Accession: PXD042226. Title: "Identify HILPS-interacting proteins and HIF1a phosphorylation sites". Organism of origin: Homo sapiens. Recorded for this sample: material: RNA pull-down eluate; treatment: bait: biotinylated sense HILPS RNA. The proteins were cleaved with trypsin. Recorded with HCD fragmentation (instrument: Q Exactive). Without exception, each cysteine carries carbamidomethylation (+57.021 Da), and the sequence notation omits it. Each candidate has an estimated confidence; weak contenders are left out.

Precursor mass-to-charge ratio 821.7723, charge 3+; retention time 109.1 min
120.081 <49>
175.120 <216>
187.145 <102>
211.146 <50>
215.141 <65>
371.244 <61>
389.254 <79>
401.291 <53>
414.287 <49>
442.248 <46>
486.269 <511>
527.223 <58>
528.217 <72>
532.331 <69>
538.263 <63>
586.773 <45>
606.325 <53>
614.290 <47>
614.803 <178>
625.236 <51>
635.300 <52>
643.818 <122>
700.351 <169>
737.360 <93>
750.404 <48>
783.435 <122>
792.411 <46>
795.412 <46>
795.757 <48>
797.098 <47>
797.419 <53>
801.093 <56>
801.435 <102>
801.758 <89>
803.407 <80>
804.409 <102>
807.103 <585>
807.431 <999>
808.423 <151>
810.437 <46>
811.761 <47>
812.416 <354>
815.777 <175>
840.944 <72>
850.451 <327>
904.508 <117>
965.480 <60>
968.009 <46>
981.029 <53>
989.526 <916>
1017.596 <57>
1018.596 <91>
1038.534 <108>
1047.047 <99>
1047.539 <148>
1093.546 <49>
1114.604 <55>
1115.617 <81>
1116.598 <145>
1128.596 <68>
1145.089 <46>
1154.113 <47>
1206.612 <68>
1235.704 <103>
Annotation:
175.120: y1
606.325: y6
737.360: y7
850.451: y8
965.480: y9
1093.546: y10
1206.612: y11
792.411: y14++
840.944: y15++
989.526: y18++
1047.047: y19++
215.141: b2
371.244: b3
486.269: b4
783.435: b7
807.431: b14++
1116.598: b20++
1145.089: b21++
538.263: y10-H2O++
981.029: y18-NH3++
1038.534: y19-NH3++
187.145: a2
815.777: precursor-H2O+++
211.146: LP internal
Best candidate: TLRDPSLPLLELQDIMTSVSGR with a sodium ion in place of a proton (+21.982 Da) (unlocalised) (confidence 0.90)
Protein match: Acetyl-CoA carboxylase 1 (ACACA, Q13085) | Residues: 888-909 | Organism: Homo sapiens | Observed mass: 2462.295 Da